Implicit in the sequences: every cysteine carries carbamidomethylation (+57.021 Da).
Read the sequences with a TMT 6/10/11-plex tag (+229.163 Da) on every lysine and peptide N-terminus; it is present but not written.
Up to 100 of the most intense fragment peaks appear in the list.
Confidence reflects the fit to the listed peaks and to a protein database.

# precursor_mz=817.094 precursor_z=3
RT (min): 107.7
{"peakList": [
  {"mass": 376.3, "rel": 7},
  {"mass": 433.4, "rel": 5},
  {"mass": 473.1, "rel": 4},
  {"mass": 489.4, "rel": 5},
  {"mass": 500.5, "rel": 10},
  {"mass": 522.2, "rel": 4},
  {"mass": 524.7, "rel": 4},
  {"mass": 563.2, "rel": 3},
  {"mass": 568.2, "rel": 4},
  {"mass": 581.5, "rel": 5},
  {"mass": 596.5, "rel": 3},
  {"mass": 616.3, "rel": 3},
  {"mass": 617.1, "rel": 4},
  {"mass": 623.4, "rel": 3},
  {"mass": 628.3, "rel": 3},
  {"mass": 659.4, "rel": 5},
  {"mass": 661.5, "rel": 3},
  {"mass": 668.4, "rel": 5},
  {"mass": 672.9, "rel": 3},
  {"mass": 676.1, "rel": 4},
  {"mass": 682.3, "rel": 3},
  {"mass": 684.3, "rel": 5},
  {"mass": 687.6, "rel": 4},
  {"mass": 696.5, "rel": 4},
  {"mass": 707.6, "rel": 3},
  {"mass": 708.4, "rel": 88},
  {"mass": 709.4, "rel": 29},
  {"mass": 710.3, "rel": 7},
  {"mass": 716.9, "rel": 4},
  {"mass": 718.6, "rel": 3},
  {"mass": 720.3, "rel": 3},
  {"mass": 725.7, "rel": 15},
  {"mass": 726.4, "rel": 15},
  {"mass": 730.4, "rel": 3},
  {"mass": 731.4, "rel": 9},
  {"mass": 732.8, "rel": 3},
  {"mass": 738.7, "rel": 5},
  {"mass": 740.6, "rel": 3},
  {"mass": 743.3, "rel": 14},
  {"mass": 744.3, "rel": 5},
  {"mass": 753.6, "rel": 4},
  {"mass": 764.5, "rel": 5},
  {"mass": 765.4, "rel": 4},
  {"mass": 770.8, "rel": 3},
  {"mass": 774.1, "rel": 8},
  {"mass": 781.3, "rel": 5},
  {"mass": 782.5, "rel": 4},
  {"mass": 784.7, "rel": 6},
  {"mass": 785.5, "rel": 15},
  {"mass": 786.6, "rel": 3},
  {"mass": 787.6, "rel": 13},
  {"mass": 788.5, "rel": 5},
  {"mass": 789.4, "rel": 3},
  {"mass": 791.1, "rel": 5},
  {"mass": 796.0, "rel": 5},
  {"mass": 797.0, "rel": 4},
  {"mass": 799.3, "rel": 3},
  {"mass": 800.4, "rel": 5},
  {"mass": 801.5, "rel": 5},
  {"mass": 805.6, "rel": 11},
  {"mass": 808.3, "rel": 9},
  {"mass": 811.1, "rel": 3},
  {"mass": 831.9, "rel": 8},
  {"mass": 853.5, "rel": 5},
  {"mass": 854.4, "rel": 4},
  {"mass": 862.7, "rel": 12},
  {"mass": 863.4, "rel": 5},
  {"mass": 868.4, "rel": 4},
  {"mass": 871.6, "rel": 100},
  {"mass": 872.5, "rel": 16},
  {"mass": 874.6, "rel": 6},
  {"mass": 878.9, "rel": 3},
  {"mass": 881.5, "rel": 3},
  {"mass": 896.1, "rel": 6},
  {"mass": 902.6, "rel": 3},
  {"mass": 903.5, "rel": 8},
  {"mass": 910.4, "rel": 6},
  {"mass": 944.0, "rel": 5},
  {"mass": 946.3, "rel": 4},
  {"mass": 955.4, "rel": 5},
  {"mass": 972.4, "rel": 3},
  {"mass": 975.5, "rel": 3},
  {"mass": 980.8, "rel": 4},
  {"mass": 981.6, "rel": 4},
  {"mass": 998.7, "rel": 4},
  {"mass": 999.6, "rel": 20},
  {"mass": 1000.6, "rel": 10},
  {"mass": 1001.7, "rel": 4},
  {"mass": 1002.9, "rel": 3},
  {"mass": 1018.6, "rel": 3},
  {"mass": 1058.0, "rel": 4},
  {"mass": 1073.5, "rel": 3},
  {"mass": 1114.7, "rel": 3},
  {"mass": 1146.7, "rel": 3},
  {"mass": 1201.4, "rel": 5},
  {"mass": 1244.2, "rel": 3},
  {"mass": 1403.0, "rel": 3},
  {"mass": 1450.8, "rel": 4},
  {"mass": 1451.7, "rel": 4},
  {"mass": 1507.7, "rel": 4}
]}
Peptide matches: {"TYVDPHTYEDPN(+0.98)QAVLK": 0.95}
Bonds covered: 8 of 16; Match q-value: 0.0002; From protein: Ephrin type-A receptor 2 (EPHA2, P29317); Position in protein: 587-603; Precursor neutral mass: 2448.260 Da; Order not fixed by the main ion series: T1-D4, H6-E9, Q13-V15
Explained peaks: 871.6 = y13++; 708.4 = b4; 709.4 = b4 isotope; 999.6 = y7; 725.7 = b10++; 787.6 = y5; 862.7 = y13-H2O++; 805.6 = b5; 500.5 = y7++; 1000.6 = y7 isotope; 831.9 = b12++; 376.3 = y1; 788.5 = y5 isotope; 668.4 = b9++; 489.4 = y2; 1450.8 = b10; 1451.7 = b10 isotope; 1114.7 = y8; 902.6 = y6

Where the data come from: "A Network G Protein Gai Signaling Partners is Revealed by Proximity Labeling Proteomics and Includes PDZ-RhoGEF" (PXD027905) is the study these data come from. Sample from Homo sapiens. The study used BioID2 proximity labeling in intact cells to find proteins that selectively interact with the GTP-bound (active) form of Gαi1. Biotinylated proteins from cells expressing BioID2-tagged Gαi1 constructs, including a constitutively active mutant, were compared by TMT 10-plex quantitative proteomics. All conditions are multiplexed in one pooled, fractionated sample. The peptides come from proteins digested with trypsin. Instrument: Orbitrap Fusion, CID. Fragments were measured at unit resolution, so match them within 0.5 m/z.